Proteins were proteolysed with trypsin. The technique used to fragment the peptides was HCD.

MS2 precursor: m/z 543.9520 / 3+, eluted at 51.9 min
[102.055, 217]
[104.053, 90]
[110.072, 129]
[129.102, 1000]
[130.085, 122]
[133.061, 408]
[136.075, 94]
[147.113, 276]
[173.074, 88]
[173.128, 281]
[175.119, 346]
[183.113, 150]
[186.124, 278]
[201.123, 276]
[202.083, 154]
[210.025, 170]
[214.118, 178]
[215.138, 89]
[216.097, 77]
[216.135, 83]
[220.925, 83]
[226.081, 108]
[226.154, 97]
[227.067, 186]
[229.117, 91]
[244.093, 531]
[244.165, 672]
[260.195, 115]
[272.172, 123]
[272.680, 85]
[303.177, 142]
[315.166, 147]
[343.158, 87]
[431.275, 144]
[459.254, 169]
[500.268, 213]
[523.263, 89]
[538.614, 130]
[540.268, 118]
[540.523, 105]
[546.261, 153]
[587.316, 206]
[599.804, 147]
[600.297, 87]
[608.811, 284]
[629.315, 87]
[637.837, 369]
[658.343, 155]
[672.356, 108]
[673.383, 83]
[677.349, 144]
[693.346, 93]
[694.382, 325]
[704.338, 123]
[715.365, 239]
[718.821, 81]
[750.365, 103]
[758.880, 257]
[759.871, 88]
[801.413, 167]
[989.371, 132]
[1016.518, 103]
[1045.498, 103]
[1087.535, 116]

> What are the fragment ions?
129.102: y1-H2O+ | 244.165: y2+ | 608.811: y11++ | 173.128: a2+ | 147.113: y1+ | 201.123: b2+ | 758.880: y14++ | 715.365: y13++ | 102.055: imm. E | 459.254: y4+ | 801.413: y7+ | 658.343: y12++ | 183.113: b2-H2O+ | 315.166: b3+ | 599.804: y11-H2O++ | 130.085: y1-NH3+ | 750.365: y14-NH3++ | 226.154: y2-H2O+ | 600.297: y11-NH3++ | 343.158: NVE internal

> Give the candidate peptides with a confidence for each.
- LSNVEASKENVSQPK: 0.99

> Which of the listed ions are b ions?
b2 and b3.

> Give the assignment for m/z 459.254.
m/z 459.254 corresponds to y4+, i.e. the last 4 residues (SQPK), charge 1+.